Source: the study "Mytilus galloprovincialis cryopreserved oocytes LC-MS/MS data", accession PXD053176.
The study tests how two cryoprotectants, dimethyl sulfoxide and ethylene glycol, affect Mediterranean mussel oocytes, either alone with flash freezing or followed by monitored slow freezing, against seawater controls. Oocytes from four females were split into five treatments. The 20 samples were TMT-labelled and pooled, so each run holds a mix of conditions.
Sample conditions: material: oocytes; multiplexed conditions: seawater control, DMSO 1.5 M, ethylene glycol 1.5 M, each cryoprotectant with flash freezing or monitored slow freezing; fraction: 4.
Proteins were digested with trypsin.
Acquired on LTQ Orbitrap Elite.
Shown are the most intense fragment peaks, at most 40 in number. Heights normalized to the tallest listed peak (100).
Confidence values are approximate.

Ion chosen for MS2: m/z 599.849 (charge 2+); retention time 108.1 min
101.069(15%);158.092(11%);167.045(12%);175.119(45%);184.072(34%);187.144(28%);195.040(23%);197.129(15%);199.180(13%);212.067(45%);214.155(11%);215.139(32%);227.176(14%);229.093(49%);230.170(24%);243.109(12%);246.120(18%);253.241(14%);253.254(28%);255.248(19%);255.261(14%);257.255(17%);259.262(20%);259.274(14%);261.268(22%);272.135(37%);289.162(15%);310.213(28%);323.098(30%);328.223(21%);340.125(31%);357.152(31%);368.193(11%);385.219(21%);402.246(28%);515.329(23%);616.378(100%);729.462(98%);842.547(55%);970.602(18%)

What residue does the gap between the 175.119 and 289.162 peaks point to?
The gap amounts to 114.043; the matching residue is asparagine (N) at residue mass 114.043.

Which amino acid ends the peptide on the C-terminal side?
R, that is, arginine.

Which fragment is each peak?
- y1-NH3, 158.092
- y1, 175.119
- internal-IT-CO, 187.144
- internal-IT-H2O, 197.129
- internal-LI-CO, 199.180
- b2-NH3, 212.067
- internal-IT, 215.139
- internal-LI, 227.176
- b2, 229.093
- internal-NQ, 243.109
- y2-NH3, 272.135
- y2, 289.162
- internal-LIT-H2O, 310.213
- internal-LIT, 328.223
- b3-NH3, 340.125
- b3, 357.152
- y3-NH3, 385.219
- y3, 402.246
- y4, 515.329
- y5, 616.378
- y6, 729.462
- y7, 842.547
- y8, 970.602

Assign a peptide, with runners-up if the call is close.
1. NNQLITILNR, probability 99%

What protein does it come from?
Obscurin-RhoGEF (MGAL_10B050380, A0A8B6D3Z8), residues 1994 to 2003.

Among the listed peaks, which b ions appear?
b2 and b3.

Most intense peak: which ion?
The peak at m/z 616.378 is y5: the last 5 residues (TILNR), charge 1+.

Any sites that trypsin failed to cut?
Count: 0.